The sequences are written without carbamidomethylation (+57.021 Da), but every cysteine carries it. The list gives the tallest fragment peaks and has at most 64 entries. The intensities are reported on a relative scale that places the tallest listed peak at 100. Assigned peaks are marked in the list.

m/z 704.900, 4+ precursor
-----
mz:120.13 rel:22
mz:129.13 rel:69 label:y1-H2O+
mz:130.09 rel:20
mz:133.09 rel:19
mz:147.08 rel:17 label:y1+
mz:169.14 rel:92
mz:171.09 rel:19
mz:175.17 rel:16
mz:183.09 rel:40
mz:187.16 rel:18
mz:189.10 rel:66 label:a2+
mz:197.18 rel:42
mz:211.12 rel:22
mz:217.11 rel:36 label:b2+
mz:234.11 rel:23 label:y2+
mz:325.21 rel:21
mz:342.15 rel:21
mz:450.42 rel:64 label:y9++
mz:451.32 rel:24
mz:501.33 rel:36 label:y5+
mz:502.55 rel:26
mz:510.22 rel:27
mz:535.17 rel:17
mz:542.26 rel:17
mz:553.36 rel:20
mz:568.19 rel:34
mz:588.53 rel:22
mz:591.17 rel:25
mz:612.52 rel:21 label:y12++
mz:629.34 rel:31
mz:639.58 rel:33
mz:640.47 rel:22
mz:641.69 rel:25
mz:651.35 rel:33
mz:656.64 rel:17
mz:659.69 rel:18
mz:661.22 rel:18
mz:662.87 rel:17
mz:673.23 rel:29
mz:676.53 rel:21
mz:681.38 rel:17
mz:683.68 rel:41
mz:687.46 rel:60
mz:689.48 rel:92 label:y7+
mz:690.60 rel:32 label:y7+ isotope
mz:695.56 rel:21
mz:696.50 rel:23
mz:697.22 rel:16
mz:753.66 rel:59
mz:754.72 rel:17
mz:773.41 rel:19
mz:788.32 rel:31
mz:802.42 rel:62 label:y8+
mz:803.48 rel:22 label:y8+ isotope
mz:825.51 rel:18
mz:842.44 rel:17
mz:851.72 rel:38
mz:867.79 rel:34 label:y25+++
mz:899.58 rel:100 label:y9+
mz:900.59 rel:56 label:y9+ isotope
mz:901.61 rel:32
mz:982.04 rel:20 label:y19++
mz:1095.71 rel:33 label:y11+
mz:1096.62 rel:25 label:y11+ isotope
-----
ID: SEPVSVQKGEPKEVVKPVPITSPAVSK
Match probability: 99%
Monoisotopic mass: 2815.5695 Da | Explained intensity: 39% | Bonds covered: 10 of 26 | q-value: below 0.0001 | Species: Mus musculus | Neutral mass: 2815.571 Da | Residues whose order the peaks leave open: S1-E2, P3-K8, G9-V15, P17-V18, T21-S22, P23-V25

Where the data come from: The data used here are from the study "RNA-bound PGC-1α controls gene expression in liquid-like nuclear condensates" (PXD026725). The sample under study is from Mus musculus. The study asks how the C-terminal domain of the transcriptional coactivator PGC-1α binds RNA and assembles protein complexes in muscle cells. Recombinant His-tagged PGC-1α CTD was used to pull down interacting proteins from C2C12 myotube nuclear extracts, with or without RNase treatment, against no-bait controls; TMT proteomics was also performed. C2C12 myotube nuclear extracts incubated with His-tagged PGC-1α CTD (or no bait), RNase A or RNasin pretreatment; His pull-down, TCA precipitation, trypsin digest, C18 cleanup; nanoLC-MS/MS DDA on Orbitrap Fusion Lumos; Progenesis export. Proteins were digested with trypsin. Fragment m/z values are accurate only to about 0.5.